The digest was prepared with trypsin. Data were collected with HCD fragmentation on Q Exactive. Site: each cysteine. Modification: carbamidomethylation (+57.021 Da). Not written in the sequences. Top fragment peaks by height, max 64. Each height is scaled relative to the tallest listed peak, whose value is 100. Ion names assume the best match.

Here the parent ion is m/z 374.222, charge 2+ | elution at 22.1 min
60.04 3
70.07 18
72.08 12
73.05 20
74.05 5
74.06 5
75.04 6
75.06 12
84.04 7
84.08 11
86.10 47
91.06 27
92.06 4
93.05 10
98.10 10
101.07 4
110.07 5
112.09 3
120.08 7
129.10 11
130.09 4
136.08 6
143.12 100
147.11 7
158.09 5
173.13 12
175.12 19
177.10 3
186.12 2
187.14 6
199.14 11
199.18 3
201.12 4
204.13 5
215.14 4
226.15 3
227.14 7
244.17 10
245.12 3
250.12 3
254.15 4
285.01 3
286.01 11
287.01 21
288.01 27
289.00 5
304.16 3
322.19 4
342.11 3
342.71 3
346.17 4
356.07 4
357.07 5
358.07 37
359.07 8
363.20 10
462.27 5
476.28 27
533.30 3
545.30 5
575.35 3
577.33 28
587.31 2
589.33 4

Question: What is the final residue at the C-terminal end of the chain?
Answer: Residue: arginine (R).

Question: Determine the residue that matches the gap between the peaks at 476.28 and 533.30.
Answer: The interval measures 57.02 and matches glycine (G), residue mass 57.02.

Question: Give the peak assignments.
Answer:
imm. S 60.04
a1 74.06
imm. L/I 86.10
imm. R-NH3 112.09
y1-NH3 158.09
y1 175.12
a2 187.14
b2 215.14
a3 244.17
y2-NH3 245.12
b3-H2O 254.15
y3-NH3 346.17
y3 363.20
y4 476.28
y5 533.30

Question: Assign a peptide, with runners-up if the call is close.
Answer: TLGLTSR
Confidence in the match: 0.90